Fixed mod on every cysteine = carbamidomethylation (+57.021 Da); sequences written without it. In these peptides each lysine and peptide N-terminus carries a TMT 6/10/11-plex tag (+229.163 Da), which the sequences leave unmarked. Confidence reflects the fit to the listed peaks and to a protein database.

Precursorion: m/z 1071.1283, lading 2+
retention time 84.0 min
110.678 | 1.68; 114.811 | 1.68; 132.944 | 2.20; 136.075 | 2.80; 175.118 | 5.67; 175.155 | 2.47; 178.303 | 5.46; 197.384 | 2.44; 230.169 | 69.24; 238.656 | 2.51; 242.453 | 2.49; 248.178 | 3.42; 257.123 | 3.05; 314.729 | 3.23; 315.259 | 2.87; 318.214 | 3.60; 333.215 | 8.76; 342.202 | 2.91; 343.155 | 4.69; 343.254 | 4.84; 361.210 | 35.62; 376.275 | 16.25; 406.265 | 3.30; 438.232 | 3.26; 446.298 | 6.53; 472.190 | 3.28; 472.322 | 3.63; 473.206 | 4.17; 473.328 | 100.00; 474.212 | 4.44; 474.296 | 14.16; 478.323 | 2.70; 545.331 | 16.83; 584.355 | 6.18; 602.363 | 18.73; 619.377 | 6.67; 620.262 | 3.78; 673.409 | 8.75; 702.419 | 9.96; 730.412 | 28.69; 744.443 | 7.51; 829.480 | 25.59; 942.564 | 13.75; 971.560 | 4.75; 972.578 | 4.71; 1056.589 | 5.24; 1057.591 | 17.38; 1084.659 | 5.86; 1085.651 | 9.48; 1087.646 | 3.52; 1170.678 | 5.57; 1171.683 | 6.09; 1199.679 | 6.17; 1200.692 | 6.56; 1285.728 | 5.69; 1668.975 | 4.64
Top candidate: MIAGQVLDINLAAEPK
P(correct): 99%
Also possible: none
Elemental formula: C90[13C]8H167N21[15N]2O27S; Monoisotopic mass: 2140.2332 Da; Precursor mass error: +4.2 ppm; Share of listed intensity explained: 75%; Backbone bonds with an ion: 12 of 15
Fragment matches:
- tag ion, 230.169
- internal AGQ, 257.123
- a1, 333.215
- internal LDI, 342.202
- b1, 361.210
- y1, 376.275
- a2, 446.298
- y2, 473.328
- b2, 474.296
- b3, 545.331
- y3-H2O, 584.355
- y4, 673.409
- a5, 702.419
- b5, 730.412
- y5, 744.443
- b6, 829.480
- b7, 942.564
- b8, 1057.591
- y8, 1084.659
- b9, 1170.678
- b9 M+1, 1171.683
- y9, 1199.679
- y9 M+1, 1200.692

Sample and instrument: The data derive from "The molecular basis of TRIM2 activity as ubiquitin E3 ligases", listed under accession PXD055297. Species in the dataset: Homo sapiens and Mus musculus. Experimental condition: method: TMT isobaric labelling, high pH reversed-phase fractionation, nanoLC-MS/MS DDA; fraction: fraction 3. Digestion: trypsin. Fragmented using HCD.